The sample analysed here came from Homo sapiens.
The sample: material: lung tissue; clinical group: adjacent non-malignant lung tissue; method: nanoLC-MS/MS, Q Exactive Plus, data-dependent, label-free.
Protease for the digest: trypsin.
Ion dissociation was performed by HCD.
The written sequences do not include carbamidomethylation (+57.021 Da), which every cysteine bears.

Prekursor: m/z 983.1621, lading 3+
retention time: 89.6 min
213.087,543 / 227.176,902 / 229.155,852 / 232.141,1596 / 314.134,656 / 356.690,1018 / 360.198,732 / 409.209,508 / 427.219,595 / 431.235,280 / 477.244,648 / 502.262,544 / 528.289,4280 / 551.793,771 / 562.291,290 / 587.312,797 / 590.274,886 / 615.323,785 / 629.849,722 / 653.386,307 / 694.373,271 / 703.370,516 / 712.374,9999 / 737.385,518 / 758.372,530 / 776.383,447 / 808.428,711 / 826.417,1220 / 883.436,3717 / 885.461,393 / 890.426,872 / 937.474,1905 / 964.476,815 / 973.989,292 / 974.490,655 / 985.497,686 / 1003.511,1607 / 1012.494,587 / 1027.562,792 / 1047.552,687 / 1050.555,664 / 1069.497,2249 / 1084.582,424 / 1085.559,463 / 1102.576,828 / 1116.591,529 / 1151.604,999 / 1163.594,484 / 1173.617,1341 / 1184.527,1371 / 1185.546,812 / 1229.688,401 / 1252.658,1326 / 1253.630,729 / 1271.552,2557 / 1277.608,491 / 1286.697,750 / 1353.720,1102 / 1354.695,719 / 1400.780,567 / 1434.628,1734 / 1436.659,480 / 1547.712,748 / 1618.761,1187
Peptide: LIPDTLYSVNLVALYSDGEGNPSPAQGR as its M+1 isotope (0.80); or LIPDTLYSVN(+0.98)LVALYSDGEGNPSPAQGR (0.10)
Taxon: Homo sapiens; Measured neutral mass: 2946.464 Da (M+1 peak)
Assigned peaks for the first candidate:
213.087,543 internal PD / 227.176,902 b2 / 229.155,852 ? / 232.141,1596 y2 / 314.134,656 internal PDT / 356.690,1018 y7²⁺ / 360.198,732 y3 / 409.209,508 ? / 427.219,595 internal IPDT / 431.235,280 y4 / 477.244,648 ? / 502.262,544 ? / 528.289,4280 y5 / 551.793,771 ? / 562.291,290 ? / 587.312,797 ? / 590.274,886 ? / 615.323,785 y6 / 629.849,722 ? / 653.386,307 b6 / 694.373,271 y7-H2O / 703.370,516 ? / 712.374,9999 y7 / 737.385,518 ? / 758.372,530 ? / 776.383,447 ? / 808.428,711 ? / 826.417,1220 y8 / 883.436,3717 y9 / 885.461,393 b8-H2O / 890.426,872 ? / 937.474,1905 ? / 964.476,815 y19-NH3²⁺ / 973.989,292 ? / 974.490,655 ? / 985.497,686 ? / 1003.511,1607 ? / 1012.494,587 y10 / 1027.562,792 ? / 1047.552,687 ? / 1050.555,664 ? / 1069.497,2249 y11 / 1084.582,424 ? / 1085.559,463 ? / 1102.576,828 ? / 1116.591,529 b10 / 1151.604,999 ? / 1163.594,484 ? / 1173.617,1341 ? / 1184.527,1371 y12 / 1185.546,812 ? / 1229.688,401 b11 / 1252.658,1326 ? / 1253.630,729 ? / 1271.552,2557 y13 / 1277.608,491 ? / 1286.697,750 ? / 1353.720,1102 ? / 1354.695,719 ? / 1400.780,567 ? / 1434.628,1734 y14 / 1436.659,480 ? / 1547.712,748 y15 / 1618.761,1187 y16